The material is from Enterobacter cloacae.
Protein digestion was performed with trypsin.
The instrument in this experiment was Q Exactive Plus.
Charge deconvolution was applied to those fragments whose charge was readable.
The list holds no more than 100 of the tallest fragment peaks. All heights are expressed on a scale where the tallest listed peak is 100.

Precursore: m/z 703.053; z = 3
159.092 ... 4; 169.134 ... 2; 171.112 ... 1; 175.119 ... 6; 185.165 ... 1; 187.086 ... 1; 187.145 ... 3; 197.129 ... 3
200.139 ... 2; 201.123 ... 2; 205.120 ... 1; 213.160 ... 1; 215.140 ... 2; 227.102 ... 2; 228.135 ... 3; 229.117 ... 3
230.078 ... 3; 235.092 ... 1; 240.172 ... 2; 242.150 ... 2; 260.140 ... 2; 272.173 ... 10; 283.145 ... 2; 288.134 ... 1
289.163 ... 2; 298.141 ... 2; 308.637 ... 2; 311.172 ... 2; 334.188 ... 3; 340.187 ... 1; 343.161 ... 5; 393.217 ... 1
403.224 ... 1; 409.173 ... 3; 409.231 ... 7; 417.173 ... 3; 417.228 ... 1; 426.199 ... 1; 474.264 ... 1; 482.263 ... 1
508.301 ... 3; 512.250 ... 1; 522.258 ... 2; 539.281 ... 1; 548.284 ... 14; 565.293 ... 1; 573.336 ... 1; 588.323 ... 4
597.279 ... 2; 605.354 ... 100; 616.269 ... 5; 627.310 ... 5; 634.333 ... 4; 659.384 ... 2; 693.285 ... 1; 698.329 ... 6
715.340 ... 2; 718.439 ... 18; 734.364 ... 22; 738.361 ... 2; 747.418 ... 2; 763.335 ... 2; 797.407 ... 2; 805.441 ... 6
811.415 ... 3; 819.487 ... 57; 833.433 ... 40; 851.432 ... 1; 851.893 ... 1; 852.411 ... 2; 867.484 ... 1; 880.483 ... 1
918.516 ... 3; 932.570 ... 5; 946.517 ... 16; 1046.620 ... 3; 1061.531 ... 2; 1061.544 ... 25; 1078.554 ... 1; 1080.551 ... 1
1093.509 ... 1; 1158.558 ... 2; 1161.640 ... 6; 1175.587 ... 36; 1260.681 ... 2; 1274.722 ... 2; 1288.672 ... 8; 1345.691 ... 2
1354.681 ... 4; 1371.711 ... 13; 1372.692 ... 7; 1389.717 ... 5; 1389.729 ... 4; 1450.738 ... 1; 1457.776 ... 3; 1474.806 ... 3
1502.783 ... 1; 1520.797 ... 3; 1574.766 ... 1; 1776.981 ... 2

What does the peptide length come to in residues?
The peptide is 17 residues long.

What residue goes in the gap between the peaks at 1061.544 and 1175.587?
With a residue mass of 114.043, asparagine (N) matches the gap of 114.043.

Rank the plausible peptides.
{"RLYDWVLDNITIPVHPR": "confident"}

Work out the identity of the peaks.
159.092: imm(W)
169.134: internal PV-CO
175.119: y_1
185.165: internal VL-CO
187.145: internal IT-CO
197.129: internal PV
200.139: internal NI-CO
201.123: internal LD-CO
205.120: y_3++
213.160: internal VL
215.140: internal IT
228.135: internal NI
229.117: internal LD
230.078: internal DN
272.173: y_2
334.188: internal PVH
343.161: internal LDN
409.231: y_3
508.301: y_4
548.284: b_4
588.323: y_5-NH3
605.354: y_5
718.439: y_6
734.364: b_5
805.441: a_6
819.487: y_7
833.433: b_6
918.516: a_7
932.570: y_8
946.517: b_7
1046.620: y_9
1061.544: b_8
1158.558: b_9-NH3
1161.640: y_10
1175.587: b_9
1260.681: a_10
1274.722: y_11
1288.672: b_10
1371.711: b_11-H2O
1372.692: b_11-NH3
1389.717: b_11

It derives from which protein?
Glutamine--tRNA ligase (glnS, A0ABD0BRV9), residues 239 to 255 (not unique: other genes encoding it, 1).

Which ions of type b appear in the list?
b4, b5, b6, b7, b8, b9, b10 and b11.